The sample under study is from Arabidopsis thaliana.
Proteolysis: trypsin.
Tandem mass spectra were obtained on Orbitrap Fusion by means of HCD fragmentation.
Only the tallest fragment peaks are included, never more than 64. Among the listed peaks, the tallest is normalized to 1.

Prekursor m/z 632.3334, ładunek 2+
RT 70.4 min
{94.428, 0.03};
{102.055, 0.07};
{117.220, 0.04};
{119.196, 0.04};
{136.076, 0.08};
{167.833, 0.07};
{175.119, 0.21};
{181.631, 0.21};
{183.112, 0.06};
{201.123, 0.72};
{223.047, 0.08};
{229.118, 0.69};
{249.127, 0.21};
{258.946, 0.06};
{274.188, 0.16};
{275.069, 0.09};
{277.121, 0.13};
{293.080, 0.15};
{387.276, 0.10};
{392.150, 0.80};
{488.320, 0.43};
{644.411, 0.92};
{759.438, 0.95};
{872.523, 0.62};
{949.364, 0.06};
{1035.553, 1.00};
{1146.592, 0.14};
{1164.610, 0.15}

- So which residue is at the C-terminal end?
  Arginine, i.e. R.

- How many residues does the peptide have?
  Residues: 11.

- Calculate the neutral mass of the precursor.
  In daltons, 1262.652, from (m/z − 1.00728) × 2.

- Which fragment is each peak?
  y(1) 175.119, y(2) 274.188, y(3) 387.276, y(4) 488.320, y(6) 644.411, y(7) 759.438, y(8) 872.523, y(9) 1035.553, b(2) 229.118, b(3) 392.150, y(10)-H2O 1146.592, a(2) 201.123, int. M(diox)L-CO 249.127, int. EM(diox)-H2O 275.069, int. M(diox)L 277.121, int. EM(diox) 293.080, immonium E 102.055

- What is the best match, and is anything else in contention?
  1. VEM(diox)LDGVTIVR (fairly high)